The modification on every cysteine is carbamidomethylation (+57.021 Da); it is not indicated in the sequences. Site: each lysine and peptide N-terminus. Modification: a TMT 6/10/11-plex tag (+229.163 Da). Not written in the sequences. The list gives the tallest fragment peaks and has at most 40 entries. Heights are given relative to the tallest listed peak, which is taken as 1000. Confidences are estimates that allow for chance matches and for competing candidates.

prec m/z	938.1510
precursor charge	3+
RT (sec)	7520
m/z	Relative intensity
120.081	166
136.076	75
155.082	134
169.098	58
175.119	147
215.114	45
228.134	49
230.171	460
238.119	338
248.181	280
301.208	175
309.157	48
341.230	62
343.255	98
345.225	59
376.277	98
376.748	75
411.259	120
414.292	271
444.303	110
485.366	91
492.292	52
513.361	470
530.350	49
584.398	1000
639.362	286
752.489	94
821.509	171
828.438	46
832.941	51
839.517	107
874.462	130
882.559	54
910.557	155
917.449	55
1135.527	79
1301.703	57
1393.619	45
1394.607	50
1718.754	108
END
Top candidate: ALVAPASALAPGGNSGNSMYDFFLGR
ID confidence: 99%
Modifications: only the fixed ones | Share of listed intensity explained: 72% | Bonds covered: 15 of 25
Fragment annotation: immonium F = 120.081; immonium Y = 136.076; internal PG = 155.082; internal AP = 169.098; y1 = 175.119; y2-NH3 = 215.114; whole tag = 230.171; b1 = 301.208; y3 = 345.225; b2 = 414.292; a3 = 485.366; y4 = 492.292; b3 = 513.361; b4 = 584.398; y5 = 639.362; b6 = 752.489; b7-H2O = 821.509; b7 = 839.517; a8 = 882.559; b8 = 910.557; y7 = 917.449; y9 = 1135.527; y12 = 1393.619; y16 = 1718.754

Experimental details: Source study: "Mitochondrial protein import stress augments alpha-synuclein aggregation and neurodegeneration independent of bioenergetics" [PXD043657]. Sample origin: Mus musculus. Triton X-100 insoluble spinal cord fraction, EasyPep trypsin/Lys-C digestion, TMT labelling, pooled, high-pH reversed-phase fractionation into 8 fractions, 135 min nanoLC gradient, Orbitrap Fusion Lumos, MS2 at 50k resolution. Protein cleavage by trypsin. Mass spectrometer used: Orbitrap Fusion Lumos.